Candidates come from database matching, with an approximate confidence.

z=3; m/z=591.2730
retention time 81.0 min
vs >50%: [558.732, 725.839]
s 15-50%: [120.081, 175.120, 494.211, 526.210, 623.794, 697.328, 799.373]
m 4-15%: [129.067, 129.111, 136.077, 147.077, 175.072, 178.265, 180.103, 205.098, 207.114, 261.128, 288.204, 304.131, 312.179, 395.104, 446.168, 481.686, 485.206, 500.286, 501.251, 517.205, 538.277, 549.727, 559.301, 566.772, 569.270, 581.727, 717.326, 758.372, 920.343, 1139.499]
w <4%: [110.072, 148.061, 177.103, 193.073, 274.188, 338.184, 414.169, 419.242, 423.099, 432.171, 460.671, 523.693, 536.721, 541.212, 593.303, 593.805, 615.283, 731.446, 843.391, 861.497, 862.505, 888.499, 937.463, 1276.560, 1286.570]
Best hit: SSFGFNMGSYRPEHR (99%)
PTMs: none
Intensity explained: 49%
Backbone bonds with an ion: 9 of 14
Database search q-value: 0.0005
Precursor neutral mass: 1770.797 Da
Residues the ladder does not order: G8-R11, P12-E13
Peaks accounted for:
  175.120 y1+
  312.179 y2+
  538.277 y4+
  501.251 y8++
  566.772 y9++
  623.794 y10++
  697.328 y11++
  725.839 y12++
  799.373 y13++
  175.072 b2+
  261.128 y4-NH3++
  615.283 y10-NH3++
  717.326 y12-NH3++
  304.131 b3-H2O+
  147.077 a2+
  177.103 FG-CO internal
  205.098 FG internal
  110.072 imm(H)
  120.081 imm(F)
  136.077 imm(Y)

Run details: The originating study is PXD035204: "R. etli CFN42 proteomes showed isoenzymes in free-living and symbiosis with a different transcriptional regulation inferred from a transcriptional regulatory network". Sample species: Rhizobium etli CFN 42. Cells lysed in urea/CHAPS, reduced, alkylated with IAA, ethanol-precipitated, lysines chemically acetylated, trypsin-digested, SDC removed; nano-LC-MS/MS on Orbitrap, MaxQuant label-free identification. Experimental condition: strain: CFN42; material: bacteroids from root nodules; setting: symbiosis with Phaseolus vulgaris; time: 18 days post-inoculation. The digestion used trypsin. Instrument: LTQ (fragmentation by HCD).